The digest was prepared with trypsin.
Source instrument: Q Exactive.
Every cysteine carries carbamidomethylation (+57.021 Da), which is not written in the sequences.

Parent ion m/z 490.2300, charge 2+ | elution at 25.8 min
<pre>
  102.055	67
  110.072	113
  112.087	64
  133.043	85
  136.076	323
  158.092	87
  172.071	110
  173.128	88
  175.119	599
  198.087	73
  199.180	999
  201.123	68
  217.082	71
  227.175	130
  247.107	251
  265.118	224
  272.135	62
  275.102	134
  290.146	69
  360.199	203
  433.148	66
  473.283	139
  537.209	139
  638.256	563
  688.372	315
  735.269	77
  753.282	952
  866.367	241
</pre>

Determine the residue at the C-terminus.
R, that is, arginine.

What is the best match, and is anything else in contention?
* LLDTSCDR - secure, 99%

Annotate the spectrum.
Imm-R-NH3 = 112.087; Imm-C(cam) = 133.043; y1-NH3+ = 158.092; y1+ = 175.119; a2+ = 199.180; internal DT = 217.082; b2+ = 227.175; y2-H2O+ = 272.135; y2+ = 290.146; y3-NH3+ = 433.148; y4+ = 537.209; y5+ = 638.256; y6-H2O+ = 735.269; y6+ = 753.282; y7+ = 866.367